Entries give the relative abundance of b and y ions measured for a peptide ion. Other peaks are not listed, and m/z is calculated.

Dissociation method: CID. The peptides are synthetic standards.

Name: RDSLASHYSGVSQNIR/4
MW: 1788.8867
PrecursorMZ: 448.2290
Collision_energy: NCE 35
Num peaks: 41
175.1190 37 y1
180.0873 3 b3 2+
201.6266 14 y3 2+
236.6293 2 b4 2+
265.6559 67 y4 2+
272.1353 15 b2
272.1479 15 b5 2+
288.2030 110 y2
309.1719 584 y5 2+
339.8298 1 b9 3+
358.7061 15 y6 2+
358.8369 15 b10 3+
359.1674 10 b3
384.1934 33 b7 2+
387.2169 3 y7 2+
391.8597 62 b11 3+
402.2459 485 y3
416.5424 29 y11 3+
420.8704 502 b12 3+
463.5566 40 b13 3+
465.7250 10 b8 2+
472.2514 20 b4
477.9161 5 y13 3+
501.5709 99 b14 3+
509.2411 21 b9 2+
512.2645 6 y9 2+
530.3045 243 y4
537.7518 470 b10 2+
539.2656 25 b15 3+
543.2885 12 b5
545.2692 9 y15 3+
580.7940 1 y10 2+
587.2860 999 b11 2+
617.3365 133 y5
624.3100 8 y11 2+
630.8020 173 b12 2+
694.8313 42 b13 2+
751.8528 20 b14 2+
767.3795 7 b7
930.4428 1 b8
1173.5647 1 b11

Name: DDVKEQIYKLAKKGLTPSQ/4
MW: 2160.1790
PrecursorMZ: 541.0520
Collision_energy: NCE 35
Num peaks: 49
231.0612 106 b2
234.1084 49 y2
286.8396 3 y8 3+
294.1372 2 b5 2+
330.1296 31 b3
331.1612 133 y3
348.2133 11 y10 3+
358.1665 19 b6 2+
373.8609 3 b9 3+
414.7085 23 b7 2+
429.7558 2 y8 2+
432.2089 80 y4
435.2346 2 b11 3+
445.2661 75 y12 3+
458.2245 14 b4
465.2744 17 y9 2+
482.9608 75 y13 3+
521.8164 73 y10 2+
525.6470 334 y14 3+
560.2877 32 b9 2+
568.6612 47 y15 3+
585.8639 40 y11 2+
587.2672 43 b5
602.3144 45 y6
611.0156 855 b16 3+
611.3595 855 y16 3+
616.8297 47 b10 2+
643.3666 744 b17 3+
644.3823 296 y17 3+
652.3483 84 b11 2+
667.3956 999 y12 2+
682.7247 40 y18 3+
715.3257 358 b6
716.3958 231 b12 2+
723.9376 14 y13 2+
730.4094 3 y7
780.4432 26 b13 2+
787.9669 3 y14 2+
808.9540 2 b14 2+
828.4098 51 b7
852.4882 21 y15 2+
858.5043 4 y8
865.4960 22 b15 2+
916.0198 48 b16 2+
929.5414 7 y9
991.4731 36 b8
1119.5681 8 b9
1232.6521 1 b10
1303.6892 1 b11

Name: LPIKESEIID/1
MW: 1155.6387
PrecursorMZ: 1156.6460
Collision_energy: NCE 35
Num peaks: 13
324.2282 1 b3
360.2129 1 y3
452.3231 23 b4
576.2875 4 y5
581.3657 30 b5
668.3978 24 b6
705.3301 1 y6
797.4404 209 b7
833.4251 102 y7
910.5244 768 b8
946.5092 24 y8
1023.6085 999 b9
1043.5619 23 y9

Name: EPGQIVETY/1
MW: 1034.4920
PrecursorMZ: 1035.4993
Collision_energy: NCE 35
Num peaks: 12
283.1288 1 y2
412.1714 64 y3
412.1827 64 b4
511.2399 73 y4
525.2667 282 b5
624.3239 865 y5
624.3351 865 b6
752.3825 47 y6
753.3777 742 b7
809.4039 135 y7
854.4254 999 b8
906.4567 80 y8

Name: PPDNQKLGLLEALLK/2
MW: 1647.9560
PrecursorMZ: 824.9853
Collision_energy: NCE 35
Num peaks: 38
260.1969 76 y2
310.1397 86 b3
373.2809 81 y3
397.2138 39 b7 2+
400.2680 6 y7 2+
424.1827 114 b4
444.3181 247 y4
482.2665 27 b9 2+
485.3208 8 y9 2+
549.3683 35 y10 2+
552.2413 251 b5
573.3607 287 y5
603.3299 105 b11 2+
613.3976 25 y11 2+
638.8484 496 b12 2+
670.4190 81 y12 2+
680.3362 429 b6
686.4447 443 y6
695.3904 812 b13 2+
727.9325 349 y13 2+
751.9325 461 b14 2+
776.4589 999 y14 2+
793.4203 374 b7
799.5287 67 y7
850.4418 90 b8
856.5502 390 y8
963.5258 240 b9
969.6343 363 y9
1076.6099 290 b10
1097.7292 191 y10
1205.6525 402 b11
1225.7878 60 y11
1276.6896 203 b12
1339.8308 140 y12
1389.7737 238 b13
1454.8577 66 y13
1502.8577 89 b14
1551.9105 45 y14